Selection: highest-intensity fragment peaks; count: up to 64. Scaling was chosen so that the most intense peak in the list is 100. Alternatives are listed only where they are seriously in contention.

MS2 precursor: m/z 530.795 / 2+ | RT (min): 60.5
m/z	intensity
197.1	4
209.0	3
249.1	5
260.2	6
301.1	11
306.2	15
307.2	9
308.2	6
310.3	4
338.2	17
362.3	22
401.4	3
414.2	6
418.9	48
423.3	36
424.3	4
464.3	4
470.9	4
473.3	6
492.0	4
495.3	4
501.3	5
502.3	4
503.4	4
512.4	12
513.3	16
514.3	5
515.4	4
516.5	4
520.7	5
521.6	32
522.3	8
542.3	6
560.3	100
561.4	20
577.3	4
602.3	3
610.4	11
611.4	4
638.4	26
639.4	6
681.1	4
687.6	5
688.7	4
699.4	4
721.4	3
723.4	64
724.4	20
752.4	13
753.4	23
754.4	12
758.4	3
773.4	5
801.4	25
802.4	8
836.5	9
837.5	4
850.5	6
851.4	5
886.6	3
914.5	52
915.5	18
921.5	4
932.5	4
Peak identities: y2 (260.2); y3 (423.3); y4 (560.3); y5 (723.4); y5²⁺ (362.3); y6 (836.5); y6²⁺ (418.9); b3 (338.2); b4 (501.3); b5 (638.4); b6 (801.4); b7 (914.5); y4-H2O (542.3); a2 (197.1); a3 (310.3); a5 (610.4); parent-H2O²⁺ (521.6); y3+i (424.3); y4+i (561.4); b5+i (639.4); y5+i (724.4); b6+i (802.4); y6+i (837.5); b7+i (915.5)
Candidate: (pyro)-QILYHYIK, probability 99%
Modifications: cyclisation to pyroglutamate on the N-terminus
Explained intensity: 69%
Backbone bonds with an ion: 6 of 7
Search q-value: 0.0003

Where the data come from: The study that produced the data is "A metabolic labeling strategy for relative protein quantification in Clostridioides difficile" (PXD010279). The sample is from Clostridioides difficile 630. Sample details: strain: 630Δerm; material: cells; extract: cytosolic protein fraction; medium: brain heart infusion (BHI) complex medium; time: late exponential phase; internal standard: 15N-labelled cells grown on 15N-CDCM. The proteins had been digested by trypsin. Instrument: LTQ Orbitrap Velos, CID. Fragment tolerance: 0.5 m/z.